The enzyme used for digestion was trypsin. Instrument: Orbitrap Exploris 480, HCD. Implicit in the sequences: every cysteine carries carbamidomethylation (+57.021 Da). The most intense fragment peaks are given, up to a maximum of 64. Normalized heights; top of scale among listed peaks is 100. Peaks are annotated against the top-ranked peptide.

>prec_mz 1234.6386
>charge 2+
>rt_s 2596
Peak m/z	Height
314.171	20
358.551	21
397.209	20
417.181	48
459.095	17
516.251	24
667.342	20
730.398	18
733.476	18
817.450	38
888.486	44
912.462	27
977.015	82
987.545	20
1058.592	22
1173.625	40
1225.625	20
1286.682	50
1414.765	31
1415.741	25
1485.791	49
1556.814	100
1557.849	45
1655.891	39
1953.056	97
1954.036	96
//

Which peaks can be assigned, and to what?
730.398 y8 | 817.450 y9 +S | 888.486 y10 +A | 987.545 y11 +V | 1058.592 y12 +A | 1173.625 y13 +D | 1286.682 y14 +I | 1414.765 y15 +Q | 1485.791 y16 +A | 1556.814 y17 +A | 1655.891 y18 +V | 1953.056 y21 +PEA | 977.015 y21++ | 314.171 b3 +VDV | 516.251 b5 +MA | 912.462 b9 | 1225.625 precursor-H2O++ | 397.209 int(PEAV) | 417.181 int(DVMA)

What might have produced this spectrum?
VDVMAPEAVAAQIDAVASDIGAGAVK
Chance of being right: 99%
Other contenders: none found

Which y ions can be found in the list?
y8, y9, y10, y11, y12, y13, y14, y15, y16, y17, y18 and y21.

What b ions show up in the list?
b3, b5 and b9.

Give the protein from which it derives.
hydroxymethylpyrimidine kinase (thiD, Q1DA15), residues 59 to 84.

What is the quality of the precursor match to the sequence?
The m/z calculates to 1234.6387, so the error is -0.1 ppm.